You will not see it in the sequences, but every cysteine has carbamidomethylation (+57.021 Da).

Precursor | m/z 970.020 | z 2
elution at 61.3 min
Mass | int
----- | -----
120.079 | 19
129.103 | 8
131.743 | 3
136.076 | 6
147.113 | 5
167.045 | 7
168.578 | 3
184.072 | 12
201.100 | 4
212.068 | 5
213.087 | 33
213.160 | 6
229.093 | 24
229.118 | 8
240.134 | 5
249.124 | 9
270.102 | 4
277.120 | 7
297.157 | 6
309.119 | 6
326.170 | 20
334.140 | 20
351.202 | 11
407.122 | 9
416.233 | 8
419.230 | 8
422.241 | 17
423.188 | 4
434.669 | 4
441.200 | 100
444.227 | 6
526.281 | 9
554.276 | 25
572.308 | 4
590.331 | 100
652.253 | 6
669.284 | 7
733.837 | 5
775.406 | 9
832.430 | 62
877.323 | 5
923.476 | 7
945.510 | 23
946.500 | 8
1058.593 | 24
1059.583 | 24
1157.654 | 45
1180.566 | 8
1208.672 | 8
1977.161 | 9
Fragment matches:
- y1 +K, 147.113
- y3 +GF, 351.202
- y4 +A, 422.241
- y6 +PA, 590.331
- y8 +GQ, 775.406
- y9 +G, 832.430
- y10 +I, 945.510
- y11 +L, 1058.593
- y12 +V, 1157.654
- b2 +NN, 229.093
- b6, 669.284
- y1-H2O, 129.103
- b2-NH3, 212.068
- b3-NH3, 309.119
- b6-NH3, 652.253
- a2, 201.100
- internal PD, 213.087
- internal IV, 213.160
- internal DL, 229.118
- internal PAA, 240.134
- internal QPA, 297.157
- internal PDL, 326.170
- internal PDLD, 441.200
- internal PAAGF, 444.227
- immonium F, 120.079
Potential peptides:
  NNPDLDIVLIGGQPAAGFK, 0.99
Mods: none | Calculated monoisotopic mass: 1938.0211 Da | Share of listed intensity explained: 72% | Backbone bonds with an ion: 11 of 18 | Neutral mass: 1938.025 Da | Order not fixed by the main ion series: P3-D6, G12-Q13, P14-A15, G17-F18

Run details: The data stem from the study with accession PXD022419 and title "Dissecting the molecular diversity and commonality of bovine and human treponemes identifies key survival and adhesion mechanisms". Recorded for this sample: organism: Treponema pedis; material: cell pellet. The proteins underwent trypsin digestion. Which instrument? Q Exactive.